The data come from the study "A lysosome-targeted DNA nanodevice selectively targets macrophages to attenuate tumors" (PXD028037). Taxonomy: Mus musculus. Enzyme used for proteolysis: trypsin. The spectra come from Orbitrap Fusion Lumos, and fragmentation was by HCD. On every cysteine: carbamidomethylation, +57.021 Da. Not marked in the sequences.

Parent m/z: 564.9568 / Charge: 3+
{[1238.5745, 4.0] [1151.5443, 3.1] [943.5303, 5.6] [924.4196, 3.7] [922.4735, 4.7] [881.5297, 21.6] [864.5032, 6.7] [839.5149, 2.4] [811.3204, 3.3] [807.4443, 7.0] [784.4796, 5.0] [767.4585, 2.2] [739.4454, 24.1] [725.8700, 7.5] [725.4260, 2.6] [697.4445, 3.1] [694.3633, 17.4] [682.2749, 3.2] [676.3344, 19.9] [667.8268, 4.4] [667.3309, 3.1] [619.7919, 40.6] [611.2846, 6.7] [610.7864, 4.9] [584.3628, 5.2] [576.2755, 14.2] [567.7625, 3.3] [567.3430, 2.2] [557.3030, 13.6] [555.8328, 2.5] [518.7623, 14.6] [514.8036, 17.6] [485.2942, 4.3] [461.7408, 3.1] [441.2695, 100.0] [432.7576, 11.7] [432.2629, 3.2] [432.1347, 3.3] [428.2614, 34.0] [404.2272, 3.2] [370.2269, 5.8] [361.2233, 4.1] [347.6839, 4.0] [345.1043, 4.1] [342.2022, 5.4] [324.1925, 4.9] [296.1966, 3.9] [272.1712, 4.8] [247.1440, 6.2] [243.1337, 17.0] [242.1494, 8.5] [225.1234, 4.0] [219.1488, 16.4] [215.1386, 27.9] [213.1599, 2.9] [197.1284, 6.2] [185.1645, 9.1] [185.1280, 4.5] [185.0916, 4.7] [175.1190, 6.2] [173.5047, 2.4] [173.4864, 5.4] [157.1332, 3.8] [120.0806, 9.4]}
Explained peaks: 175.12 y1 +R, 428.26 y4 +PGV, 557.30 y5 +E, 694.36 y6 +H, 347.68 y6(2+), 807.44 y7 +L, 404.23 y7(2+), 922.47 y8 +D, 461.74 y8(2+), 518.76 y9(2+) +N, 1151.54 y10 +N(+0.98), 576.28 y10(2+), 1238.57 y11 +S, 619.79 y11(2+), 676.33 y12(2+) +L, 725.87 y13(2+) +V, 243.13 b2 +EL, 342.20 b3 +V, 567.76 y10-NH3(2+), 610.79 y11-H2O(2+), 611.28 y11-NH3(2+), 667.33 y12-H2O(2+), 667.83 y12-NH3(2+), 225.12 b2-H2O, 324.19 b3-H2O, 215.14 a2, 185.16 int(LV-CO), 213.16 int(LV), 345.10 int(N(+0.98)ND), 432.13 int(SN(+0.98)ND)
Peptide matches: {"ELVLSN(+0.98)NDLHEPGVR": "95%", "ELVLSNN(+0.98)DLHEPGVR": "5%"}
Chemical formula: C72H117N21O26 | Monoisotopic mass: 1691.8479 Da | Cleavages seen: 11 of 14 | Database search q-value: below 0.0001 | Observed mass: 1691.849 Da | Order not fixed by the main ion series: E1-L2, P12-V14